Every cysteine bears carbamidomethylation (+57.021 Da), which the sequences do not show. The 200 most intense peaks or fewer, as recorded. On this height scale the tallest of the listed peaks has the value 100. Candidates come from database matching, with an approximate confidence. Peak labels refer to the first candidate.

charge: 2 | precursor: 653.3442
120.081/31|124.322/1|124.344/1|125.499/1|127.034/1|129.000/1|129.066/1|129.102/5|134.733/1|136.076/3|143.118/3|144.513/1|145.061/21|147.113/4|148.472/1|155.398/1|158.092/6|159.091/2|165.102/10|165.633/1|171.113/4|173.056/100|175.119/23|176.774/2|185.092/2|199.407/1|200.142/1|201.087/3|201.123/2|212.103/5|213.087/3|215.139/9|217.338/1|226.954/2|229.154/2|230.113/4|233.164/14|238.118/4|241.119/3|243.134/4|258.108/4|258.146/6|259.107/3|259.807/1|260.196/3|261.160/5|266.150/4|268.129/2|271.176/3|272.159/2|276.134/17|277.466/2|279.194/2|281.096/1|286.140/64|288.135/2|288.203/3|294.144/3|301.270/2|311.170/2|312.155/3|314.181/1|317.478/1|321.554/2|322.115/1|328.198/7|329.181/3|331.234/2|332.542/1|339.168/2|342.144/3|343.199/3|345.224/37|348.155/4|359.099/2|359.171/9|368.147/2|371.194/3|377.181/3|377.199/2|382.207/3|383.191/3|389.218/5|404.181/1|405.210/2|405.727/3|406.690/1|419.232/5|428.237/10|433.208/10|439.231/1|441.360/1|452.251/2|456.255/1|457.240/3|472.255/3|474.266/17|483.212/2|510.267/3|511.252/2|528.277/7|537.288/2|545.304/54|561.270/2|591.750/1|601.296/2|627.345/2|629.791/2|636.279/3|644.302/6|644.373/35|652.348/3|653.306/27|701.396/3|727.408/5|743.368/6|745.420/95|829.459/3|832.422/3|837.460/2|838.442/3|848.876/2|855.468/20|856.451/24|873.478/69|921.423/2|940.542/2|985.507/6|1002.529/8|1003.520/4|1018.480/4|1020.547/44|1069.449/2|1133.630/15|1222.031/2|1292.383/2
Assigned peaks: 175.12 y1 +R | 288.20 y2 +L | 345.22 y3 +G | 474.27 y4 +E | 545.30 y5 +A | 644.37 y6 +V | 745.42 y7 +T | 873.48 y8 +Q | 1020.55 y9 +F | 1133.63 y10 +L | 173.06 b1 +[+43.0058]-E | 286.14 b2 +L | 433.21 b3 +F | 561.27 b4 +Q | 832.42 b7 +TVA | 1018.48 b9 +EG | 158.09 y1-NH3 | 271.18 y2-NH3 | 328.20 y3-NH3 | 456.26 y4-H2O | 457.24 y4-NH3 | 528.28 y5-NH3 | 627.35 y6-NH3 | 727.41 y7-H2O | 855.47 y8-H2O | 856.45 y8-NH3 | 428.24 y8-H2O^2 | 1002.53 y9-H2O | 1003.52 y9-NH3 | 268.13 b2-H2O | 644.30 b5-H2O | 743.37 b6-H2O | 145.06 a1 | 258.15 a2 | 405.21 a3 | 143.12 int(VA-CO) | 171.11 int(VA) | 201.09 int(AE) | 201.12 int(TV) | 212.10 int(QT-H2O) | 230.11 int(QT) | 233.16 int(LF-CO) | 258.11 int(AEG) | 261.16 int(LF) | 272.16 int(TVA) | 276.13 int(FQ) | 311.17 int(QTV-H2O) | 329.18 int(QTV) | 359.17 int(FQT-H2O) | 371.19 int(AEGL) | 377.18 int(FQT) | 389.22 int(LFQ) | 120.08 Imm-F
Putative peptide: [+43.0058]-ELFQTVAEGLR
Reliability: 99%
Chemical formula: C57H92N16O19
Monoisotopic mass: 1304.6725 Da
Explained intensity: 79%
Bond coverage: 10 of 10
Neutral mass: 1304.674 Da

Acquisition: The material is from Homo sapiens. Experimental condition: clinical group: histologically normal; time: adult; material: CD4+ T cells; extract: basic reversed-phase peptide fractionation; method: basic reversed-phase fractionation, LTQ Orbitrap Elite; fraction: 21. Which fragmentation method? HCD.